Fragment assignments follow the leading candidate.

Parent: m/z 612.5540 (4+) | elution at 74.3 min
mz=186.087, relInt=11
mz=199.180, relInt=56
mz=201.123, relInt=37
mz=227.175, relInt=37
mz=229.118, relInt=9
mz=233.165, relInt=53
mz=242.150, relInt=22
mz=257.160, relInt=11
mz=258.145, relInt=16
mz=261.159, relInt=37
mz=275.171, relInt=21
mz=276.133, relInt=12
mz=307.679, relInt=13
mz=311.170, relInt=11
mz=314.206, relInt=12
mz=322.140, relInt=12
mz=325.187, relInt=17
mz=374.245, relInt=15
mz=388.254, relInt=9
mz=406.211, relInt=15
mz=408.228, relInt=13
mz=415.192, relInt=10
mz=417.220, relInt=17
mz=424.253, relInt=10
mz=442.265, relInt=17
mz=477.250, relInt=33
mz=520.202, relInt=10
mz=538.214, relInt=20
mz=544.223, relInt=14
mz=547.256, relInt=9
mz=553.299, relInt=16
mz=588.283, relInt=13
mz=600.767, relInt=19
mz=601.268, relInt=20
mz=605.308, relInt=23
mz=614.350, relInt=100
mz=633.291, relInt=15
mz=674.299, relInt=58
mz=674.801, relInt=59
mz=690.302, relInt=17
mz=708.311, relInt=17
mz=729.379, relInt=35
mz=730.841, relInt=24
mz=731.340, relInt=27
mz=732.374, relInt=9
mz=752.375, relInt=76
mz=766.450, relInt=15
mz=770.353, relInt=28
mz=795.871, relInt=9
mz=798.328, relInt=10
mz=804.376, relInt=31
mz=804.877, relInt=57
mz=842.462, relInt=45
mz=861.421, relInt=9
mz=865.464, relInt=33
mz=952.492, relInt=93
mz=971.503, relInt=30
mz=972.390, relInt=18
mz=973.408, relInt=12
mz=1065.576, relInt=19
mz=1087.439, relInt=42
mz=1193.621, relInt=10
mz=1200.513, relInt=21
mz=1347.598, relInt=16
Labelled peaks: {"275.17": "y2", "406.21": "y3", "477.25": "y4", "605.31": "y5", "752.38": "y6", "865.46": "y7", "952.49": "y8", "1065.58": "y9", "1193.62": "y10", "708.31": "b7", "257.16": "y2-H2O", "258.15": "y2-NH3", "588.28": "y5-NH3", "311.17": "b4-H2O", "690.30": "b7-H2O", "314.21": "internal ISL", "322.14": "internal TGY", "415.19": "internal TGQQ", "442.27": "internal QISL"}
Peptide candidates:
1) AVTGYTDPYTGQQISLFQAMQK [fairly high]
PTMs: none; Chemical formula: C109H167N27O35S; Precursor error: +1.2 ppm; Share of listed intensity explained: 29%; Bond coverage: 10 of 21; Source protein: Epiplakin (EPPK1, P58107); Observed mass: 2446.187 Da

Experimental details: The sample material stems from Homo sapiens. Sample conditions: material: exosomes (extracellular vesicles) from AML blasts; clinical group: acute myeloid leukemia; method: LC-MS/MS, Q Exactive. Protein cleavage by trypsin. For these spectra the fragmentation method was HCD.